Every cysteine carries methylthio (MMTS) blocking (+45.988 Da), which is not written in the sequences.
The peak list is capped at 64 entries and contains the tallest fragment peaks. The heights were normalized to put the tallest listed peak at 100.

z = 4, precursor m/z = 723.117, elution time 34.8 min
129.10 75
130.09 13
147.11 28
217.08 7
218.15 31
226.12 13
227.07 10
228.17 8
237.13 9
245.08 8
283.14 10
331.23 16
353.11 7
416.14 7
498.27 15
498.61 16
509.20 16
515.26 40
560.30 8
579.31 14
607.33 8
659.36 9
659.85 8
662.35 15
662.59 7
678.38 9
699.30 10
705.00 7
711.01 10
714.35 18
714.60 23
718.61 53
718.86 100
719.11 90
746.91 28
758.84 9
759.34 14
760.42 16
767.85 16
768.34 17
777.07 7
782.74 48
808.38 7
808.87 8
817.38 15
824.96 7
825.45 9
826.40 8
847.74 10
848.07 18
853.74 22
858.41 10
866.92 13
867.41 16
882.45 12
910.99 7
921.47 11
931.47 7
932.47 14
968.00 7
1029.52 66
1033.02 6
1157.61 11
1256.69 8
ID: EDGNKPGKEDGNGVHVVKPGDTVNDIAK (99%)
PTMs: none | Elemental formula: C121H197N37O45 | Bond coverage: 18 of 27 | Protein: Immunoglobulin G-binding protein A (spa, P38507) | Organism: Staphylococcus aureus | Measured neutral mass: 2888.439 Da | Order not fixed by the main ion series: E1-D2, G3-N4, P6-K8, G11-N12, G13-V14, G20-D21, T22-V23, N24-D25
Assignments: 129.10 is y1-H2O, 130.09 is y1-NH3, 147.11 is y1, 217.08 is a2, 218.15 is y2, 227.07 is b2-H2O, 228.17 is VK internal, 237.13 is VH internal, 245.08 is b2, 331.23 is y3, 416.14 is b4, 498.27 is y14+++, 498.61 is y14+++ M+1, 515.26 is y10++, 560.30 is y5, 579.31 is y11++, 607.33 is y18+++, 678.38 is y13++, 718.61 is parent-H2O++++, 718.86 is parent-NH3++++, 719.11 is parent-NH3++++ M+1, 746.91 is y14++, 758.84 is b15-H2O++, 759.34 is b15-NH3++, 760.42 is y7, 767.85 is b15++, 768.34 is b15++ M+1, 782.74 is y23+++, 808.87 is b16-NH3++, 817.38 is b16++, 824.96 is y16++, 826.40 is b8, 853.74 is b25+++, 866.92 is b17++, 867.41 is b17++ M+1, 882.45 is y26+++, 932.47 is y9, 968.00 is y19++, 1029.52 is y10, 1157.61 is y11, 1256.69 is y12

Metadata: Species of origin: Homo sapiens. NaHS (100 nM, 30 min) then MMTS; anti-PKM2 immunoprecipitation; on-bead IAM alkylation, Lys-C/trypsin digestion, C18 desalting; nanoLC C18 BEH, Orbitrap Elite DDA top15 HCD with targeted inclusion list. The sample: strain: MDA-MB-231; material: cell lysate; treatment: sodium hydrosulfide (NaHS); dose: 100 nM for 30 min; extract: anti-PKM2 immunoprecipitation. Proteins were digested with trypsin. Tandem mass spectra were obtained by HCD.